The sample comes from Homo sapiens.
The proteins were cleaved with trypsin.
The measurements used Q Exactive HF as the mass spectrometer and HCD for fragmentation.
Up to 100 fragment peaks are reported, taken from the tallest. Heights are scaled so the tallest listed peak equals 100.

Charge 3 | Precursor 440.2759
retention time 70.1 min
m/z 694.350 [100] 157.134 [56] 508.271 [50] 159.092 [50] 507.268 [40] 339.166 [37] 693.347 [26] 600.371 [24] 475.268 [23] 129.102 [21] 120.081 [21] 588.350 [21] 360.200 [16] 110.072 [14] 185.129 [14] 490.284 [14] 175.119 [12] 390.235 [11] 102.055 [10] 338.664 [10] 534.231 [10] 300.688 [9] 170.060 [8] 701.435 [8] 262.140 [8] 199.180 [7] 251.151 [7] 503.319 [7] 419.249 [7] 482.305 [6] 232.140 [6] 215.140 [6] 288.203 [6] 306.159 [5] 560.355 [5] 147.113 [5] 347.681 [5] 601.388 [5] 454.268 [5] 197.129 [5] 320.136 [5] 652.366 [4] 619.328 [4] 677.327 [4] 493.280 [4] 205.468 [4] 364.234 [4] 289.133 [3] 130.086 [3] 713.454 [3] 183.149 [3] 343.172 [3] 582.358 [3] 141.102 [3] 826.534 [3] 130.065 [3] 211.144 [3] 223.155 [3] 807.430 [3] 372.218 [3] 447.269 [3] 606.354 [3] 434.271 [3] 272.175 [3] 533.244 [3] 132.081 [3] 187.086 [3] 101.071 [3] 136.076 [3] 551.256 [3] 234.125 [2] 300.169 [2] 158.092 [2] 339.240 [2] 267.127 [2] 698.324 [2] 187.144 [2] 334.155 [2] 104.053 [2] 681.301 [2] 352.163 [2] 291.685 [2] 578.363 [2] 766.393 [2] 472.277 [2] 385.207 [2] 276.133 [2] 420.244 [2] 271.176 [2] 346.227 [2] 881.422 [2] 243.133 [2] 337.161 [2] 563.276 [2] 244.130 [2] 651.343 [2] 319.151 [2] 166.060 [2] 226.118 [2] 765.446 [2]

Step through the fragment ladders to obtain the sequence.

From precursor m/z 440.2759 and charge 3+, the neutral mass comes to 1317.806 Da.

Reading the y ions from the C-terminus, with water plus a proton (19.018) as the start:
y1 147.113: +128.095 = K
y2 262.140: +115.027 = D
y3 390.235: +128.095 = K
y4 503.319: +113.084 = L/I
y5 600.371: +97.052 = P
y6 713.454: +113.083 = L/I
y7 826.534: +113.080 = L/I
Final y -> MH+: 492.28 = a gap, not read here

The b ladder begins at 1.007 (a proton) and is read from the N-terminus:
b2 243.133: +242.126 = maybe E + L/I, or K + N; order not shown
b4 493.280: +250.147 = maybe H + L/I; order not shown
b5 606.354: +113.074 = L/I

What the steps support is (242.126 Da)(250.147 Da)LLPLKDK; they leave the rest open. Any L could be I.

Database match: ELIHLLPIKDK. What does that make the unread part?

The gap of 242.126 is EL, calculated 242.127.
The gap of 250.147 is IH, calculated 250.143.
Its calculated mass is 1317.802 Da, and the precursor gives 1317.806.

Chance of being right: 0.99
What each peak is:
| m/z | ion |
|---|---|
| 102.055 | a1 |
| 110.072 | Imm-H |
| 129.102 | y1-H2O |
| 130.086 | y1-NH3 |
| 147.113 | y1 |
| 215.140 | a2 |
| 243.133 | b2 |
| 244.130 | y2-H2O |
| 262.140 | y2 |
| 291.685 | y5-H2O++ |
| 300.688 | y5++ |
| 339.240 | int PIK |
| 364.234 | int LIH |
| 390.235 | y3 |
| 434.271 | precursor-H2O+++ |
| 454.268 | int PIKD |
| 475.268 | b4-H2O |
| 482.305 | y8++ |
| 493.280 | b4 |
| 503.319 | y4 |
| 578.363 | a5 |
| 582.358 | y5-H2O |
| 588.350 | b5-H2O |
| 600.371 | y5 |
| 606.354 | b5 |
| 701.435 | b6-H2O |
| 713.454 | y6 |
| 826.534 | y7 |